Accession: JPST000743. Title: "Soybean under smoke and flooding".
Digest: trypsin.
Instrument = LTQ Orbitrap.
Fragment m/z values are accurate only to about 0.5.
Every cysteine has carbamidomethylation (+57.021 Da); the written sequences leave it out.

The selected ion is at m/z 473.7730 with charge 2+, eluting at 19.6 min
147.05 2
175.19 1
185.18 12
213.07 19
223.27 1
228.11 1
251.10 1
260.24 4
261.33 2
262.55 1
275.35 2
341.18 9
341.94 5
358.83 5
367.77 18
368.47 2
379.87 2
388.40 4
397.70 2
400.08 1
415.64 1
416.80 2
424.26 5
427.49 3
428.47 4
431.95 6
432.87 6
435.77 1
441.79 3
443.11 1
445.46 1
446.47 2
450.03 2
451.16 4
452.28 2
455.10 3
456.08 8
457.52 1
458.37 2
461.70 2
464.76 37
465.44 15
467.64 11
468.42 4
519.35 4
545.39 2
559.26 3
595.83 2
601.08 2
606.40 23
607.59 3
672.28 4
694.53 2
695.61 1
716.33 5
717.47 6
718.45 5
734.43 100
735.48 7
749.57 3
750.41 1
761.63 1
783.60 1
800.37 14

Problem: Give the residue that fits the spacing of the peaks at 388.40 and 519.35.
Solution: Observed difference: 130.95. Matching residue: methionine (M). Residue mass: 131.04.

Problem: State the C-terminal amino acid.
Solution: K = lysine.

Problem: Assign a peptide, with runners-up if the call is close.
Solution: VIQSMIQK 99%

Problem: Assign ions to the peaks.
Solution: 147.05 -> y1, 185.18 -> a2, 213.07 -> b2, 260.24 -> y4++, 341.18 -> b3, 367.77 -> y6++, 388.40 -> y3, 424.26 -> y7++, 464.76 -> precursor-H2O++, 519.35 -> y4, 559.26 -> b5, 606.40 -> y5, 607.59 -> y5 isotope, 672.28 -> b6, 716.33 -> y6-H2O, 734.43 -> y6, 735.48 -> y6 isotope, 800.37 -> b7

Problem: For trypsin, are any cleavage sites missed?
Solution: No, none.

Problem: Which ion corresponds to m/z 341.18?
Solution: m/z 341.18 = b3; the first 3 residues (VIQ), charge 1+.

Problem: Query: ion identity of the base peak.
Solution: The identity of the m/z 734.43 peak is y6: the last 6 residues (QSMIQK), charge 1+.